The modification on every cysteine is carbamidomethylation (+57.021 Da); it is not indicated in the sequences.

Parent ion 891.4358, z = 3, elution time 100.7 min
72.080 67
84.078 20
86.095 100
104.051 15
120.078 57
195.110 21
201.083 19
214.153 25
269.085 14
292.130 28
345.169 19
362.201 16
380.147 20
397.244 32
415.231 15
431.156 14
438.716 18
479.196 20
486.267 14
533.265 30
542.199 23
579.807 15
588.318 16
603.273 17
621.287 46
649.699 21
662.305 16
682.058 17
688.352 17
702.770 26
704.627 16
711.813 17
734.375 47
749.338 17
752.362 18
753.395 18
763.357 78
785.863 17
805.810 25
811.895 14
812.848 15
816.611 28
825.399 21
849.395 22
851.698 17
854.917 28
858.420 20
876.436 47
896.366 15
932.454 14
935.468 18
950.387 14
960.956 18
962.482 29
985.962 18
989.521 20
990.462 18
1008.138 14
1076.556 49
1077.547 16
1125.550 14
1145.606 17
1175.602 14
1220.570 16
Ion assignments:
ion	m/z
y3 +NTK	362.20
y5 +NG	533.27
y6 +E	662.31
y7 +T	763.36
y8 +L	876.44
y8 2+	438.72
y9 +L	989.52
y10 +S	1076.56
y11 2+ +V	588.32
b3 +TDY	380.15
b5 +QL	621.29
b6 +I	734.38
b7 +D	849.40
b8 +I	962.48
y8-H2O	858.42
y9-H2O 2+	486.27
y11-NH3 2+	579.81
y18-H2O 2+	960.96
b5-H2O	603.27
internal-YQ	292.13
imm. V	72.08
imm. L/I	86.10
imm. F	120.08
Potential peptides:
* TDYQLIDISEDGFVSLLTENGNTK - 99%
Chemical formula: C116H182N28O44; Calculated mass: 2671.2865 Da; Mass error: -0.3 ppm; Matched intensity: 51%; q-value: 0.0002; Measured neutral mass: 2671.286 Da; Order taken from the database: T1-Y3, Q4-L5, S9-F13, N20-G21, N22-K24

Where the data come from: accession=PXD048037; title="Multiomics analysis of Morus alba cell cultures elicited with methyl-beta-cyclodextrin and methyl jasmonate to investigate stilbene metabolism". Source organism: Morus alba. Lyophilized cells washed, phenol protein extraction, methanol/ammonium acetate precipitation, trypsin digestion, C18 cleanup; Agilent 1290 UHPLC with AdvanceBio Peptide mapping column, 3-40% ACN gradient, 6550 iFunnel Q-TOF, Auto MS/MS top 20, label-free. Experimental condition: material: suspension culture cells; extract: total protein, phenol extraction, tryptic digest; time: 24 h. Protease used: trypsin. Acquisition details: instrument 6550 iFunnel Q-TOF LC/MS, fragmentation CID.